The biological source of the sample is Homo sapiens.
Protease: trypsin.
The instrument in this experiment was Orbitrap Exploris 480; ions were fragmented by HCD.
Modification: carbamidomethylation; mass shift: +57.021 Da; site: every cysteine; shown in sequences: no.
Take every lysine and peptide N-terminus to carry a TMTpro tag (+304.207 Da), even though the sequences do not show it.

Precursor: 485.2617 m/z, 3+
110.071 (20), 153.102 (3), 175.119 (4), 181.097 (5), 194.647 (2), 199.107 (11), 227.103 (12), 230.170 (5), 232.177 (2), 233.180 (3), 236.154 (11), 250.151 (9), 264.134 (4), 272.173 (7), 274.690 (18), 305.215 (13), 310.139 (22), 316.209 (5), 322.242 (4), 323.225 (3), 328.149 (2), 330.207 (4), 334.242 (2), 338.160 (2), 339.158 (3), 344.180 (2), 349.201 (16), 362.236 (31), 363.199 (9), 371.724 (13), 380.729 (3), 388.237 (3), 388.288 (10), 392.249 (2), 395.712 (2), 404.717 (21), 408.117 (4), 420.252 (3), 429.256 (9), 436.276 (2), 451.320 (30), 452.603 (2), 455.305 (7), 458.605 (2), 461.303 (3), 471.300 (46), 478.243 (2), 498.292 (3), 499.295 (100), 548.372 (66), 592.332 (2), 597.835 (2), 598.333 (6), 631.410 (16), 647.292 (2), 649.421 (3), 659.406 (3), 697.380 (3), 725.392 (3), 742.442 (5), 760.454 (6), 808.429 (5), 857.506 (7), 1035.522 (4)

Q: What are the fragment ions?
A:
ion	m/z
y1	451.320
y2	548.372
y2^2+	274.690
y5^2+	478.243
b1	362.236
b2	499.295
b2^2+	250.151
b4	725.392
b4^2+	363.199
y3-H3PO4	631.410
y3-H3PO4^2+	316.209
y4-H3PO4	760.454
y4-H3PO4^2+	380.729
y5-H3PO4	857.506
y5-H3PO4^2+	429.256
b5-H3PO4	808.429
b5-H3PO4^2+	404.717
a1	334.242
a2	471.300
prec-H3PO4^3+	452.603
internal PE-CO	199.107
internal PE	227.103
internal PET[Phospho]	408.117
imm. H	110.071
cleaved tag	305.215

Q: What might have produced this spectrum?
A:
* GHPET[Phospho]PK (99%)

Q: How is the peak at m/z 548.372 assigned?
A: mz=548.372; ion=y2; description=the last 2 residues (PK), charge 1+